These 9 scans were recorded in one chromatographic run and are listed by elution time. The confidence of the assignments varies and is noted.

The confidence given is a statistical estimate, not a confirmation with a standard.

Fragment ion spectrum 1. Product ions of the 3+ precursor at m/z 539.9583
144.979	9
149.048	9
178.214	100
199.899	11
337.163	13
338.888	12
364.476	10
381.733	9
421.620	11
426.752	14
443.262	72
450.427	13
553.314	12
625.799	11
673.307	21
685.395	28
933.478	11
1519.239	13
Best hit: TDKQEALFK[+114.0429]PQAK, very likely
Fragment ions: 443.262 is y4; 685.395 is y5; 673.307 is b6; 337.163 is b6(2+); 933.478 is b8

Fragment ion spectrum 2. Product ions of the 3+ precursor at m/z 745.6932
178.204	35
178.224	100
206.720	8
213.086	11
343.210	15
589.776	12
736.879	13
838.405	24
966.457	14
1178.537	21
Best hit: AQLK[+114.0429]SEAAGSPDQGSTYSPAR, toss-up
Fragment ions: 343.210 is y3; 838.405 is y8; 966.457 is y9; 1178.537 is y11; 589.776 is y11(2+)

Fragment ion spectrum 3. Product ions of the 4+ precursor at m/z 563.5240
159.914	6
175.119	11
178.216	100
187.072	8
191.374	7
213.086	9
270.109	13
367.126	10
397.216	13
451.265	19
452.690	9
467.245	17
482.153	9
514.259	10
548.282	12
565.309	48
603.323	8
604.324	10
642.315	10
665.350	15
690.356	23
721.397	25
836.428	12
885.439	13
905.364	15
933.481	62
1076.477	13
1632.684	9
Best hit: QDGESYKNPGK[+114.0429]PDGVNYIR, likely; QDGESYK[+114.0429]NPGKPDGVNYIR, long shot
Too few site-determining ions to place the modification firmly.
Fragment ions (best match): 175.119 is y1; 451.265 is y3; 565.309 is y4; 721.397 is y6; 836.428 is y7; 933.481 is y8; 467.245 is y8(2+); 665.350 is y11(2+); 1076.477 is b10; 548.282 is y4-NH3; 905.364 is b8-NH3; 452.690 is b8-H2O(2+); 187.072 is internal GE; 213.086 is internal PD; 270.109 is internal PDG

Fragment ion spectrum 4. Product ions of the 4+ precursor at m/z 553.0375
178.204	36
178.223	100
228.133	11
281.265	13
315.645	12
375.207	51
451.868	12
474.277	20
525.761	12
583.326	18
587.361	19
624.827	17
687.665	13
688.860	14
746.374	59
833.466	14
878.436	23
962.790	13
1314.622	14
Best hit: K[+114.0429]LYEQHHVVQDMLVPMK, very likely
Fragment ions: 375.207 is y3; 474.277 is y4; 587.361 is y5; 525.761 is b7(2+); 624.827 is b9(2+); 688.860 is b10(2+); 746.374 is b11(2+); 228.133 is internal VQ

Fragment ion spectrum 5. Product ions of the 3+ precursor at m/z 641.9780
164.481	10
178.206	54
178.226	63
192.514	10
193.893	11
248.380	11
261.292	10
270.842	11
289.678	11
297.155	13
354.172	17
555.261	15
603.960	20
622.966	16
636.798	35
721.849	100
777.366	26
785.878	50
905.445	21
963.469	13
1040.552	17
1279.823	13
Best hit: [-17.0265]-QK[+114.0429]QGIYEEYEDIRR, very likely
Fragment ions: 555.261 is y8(2+); 636.798 is y9(2+); 721.849 is y11(2+); 785.878 is y12(2+); 354.172 is b2; 963.469 is y7-NH3; 777.366 is y12-NH3(2+)

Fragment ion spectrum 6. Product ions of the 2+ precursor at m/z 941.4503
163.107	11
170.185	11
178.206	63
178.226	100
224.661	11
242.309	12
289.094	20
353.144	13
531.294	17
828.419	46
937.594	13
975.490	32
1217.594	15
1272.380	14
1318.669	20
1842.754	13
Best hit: C[+57.0215]QFQTK[+114.0429]FPAELENR, very likely
Fragment ions: 531.294 is y4; 828.419 is y7; 975.490 is y8; 1318.669 is y10; 289.094 is b2

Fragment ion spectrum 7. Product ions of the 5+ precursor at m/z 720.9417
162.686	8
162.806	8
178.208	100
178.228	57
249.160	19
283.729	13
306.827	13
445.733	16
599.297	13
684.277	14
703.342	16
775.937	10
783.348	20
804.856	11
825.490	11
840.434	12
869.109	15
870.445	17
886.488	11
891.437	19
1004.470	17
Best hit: HISEGC[+57.0215]VFIYC[+57.0215]QVGEK[+114.0429]PYWKDPNNDFRK, long shot; HISEGC[+57.0215]VFIYC[+57.0215]QVGEKPYWK[+114.0429]DPNNDFRK, long shot
Too few site-determining ions to place the modification firmly.
Fragment ions (best match): 445.733 is y7(2+); 1004.470 is y15(2+); 684.277 is b6; 783.348 is b7

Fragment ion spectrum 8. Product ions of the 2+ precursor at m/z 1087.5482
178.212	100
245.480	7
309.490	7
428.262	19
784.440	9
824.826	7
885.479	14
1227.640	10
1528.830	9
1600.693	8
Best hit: K[+114.0429]AC[+57.0215]GDSTLTQITAGLDPVGR, toss-up
Fragment ions: 428.262 is y4; 784.440 is y8; 885.479 is y9; 1528.830 is y15

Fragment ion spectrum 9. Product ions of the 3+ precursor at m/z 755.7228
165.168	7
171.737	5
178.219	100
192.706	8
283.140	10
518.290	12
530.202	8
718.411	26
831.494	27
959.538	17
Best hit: [-17.0265]-QYFQTAEK[+114.0429]NVQLSLLTER, toss-up
Fragment ions: 518.290 is y4; 718.411 is y6; 831.494 is y7; 959.538 is y8

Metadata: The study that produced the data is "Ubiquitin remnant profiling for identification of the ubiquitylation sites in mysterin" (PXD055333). Organism(s): Homo sapiens. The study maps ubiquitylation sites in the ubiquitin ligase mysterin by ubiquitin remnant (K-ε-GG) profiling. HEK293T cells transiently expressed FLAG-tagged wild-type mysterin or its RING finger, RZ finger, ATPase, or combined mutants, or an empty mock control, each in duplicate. The sample: strain: HEK293T; material: cells; genotype: mysterin ATPase mutant (K2426A/K2775A) overexpression; extract: K-ε-GG ubiquitin remnant peptide enrichment. Enzymatic digestion was performed using trypsin. Measured on Orbitrap Fusion Lumos (HCD).